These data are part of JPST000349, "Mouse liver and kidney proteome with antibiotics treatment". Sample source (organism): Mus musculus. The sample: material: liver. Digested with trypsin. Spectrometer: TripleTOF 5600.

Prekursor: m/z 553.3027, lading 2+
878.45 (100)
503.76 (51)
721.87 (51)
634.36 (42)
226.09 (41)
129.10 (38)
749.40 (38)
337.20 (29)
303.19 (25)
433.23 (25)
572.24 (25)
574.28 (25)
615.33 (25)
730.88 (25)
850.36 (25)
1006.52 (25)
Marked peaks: 503.76 -> y8²⁺ | 634.36 -> y5 | 749.40 -> y6 | 878.45 -> y7 | 1006.52 -> y8
Plausible peptides:
1) VKEDAFLQR (0.98)
Elemental formula: C49H80N14O15 | Calculated monoisotopic mass: 1104.5928 Da | Precursor error: -1.7 ppm | Backbone bonds with an ion: 4 of 8 | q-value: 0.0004 | From protein: Epidermal growth factor receptor (Egfr, Q01279) | Measured neutral mass: 1104.591 Da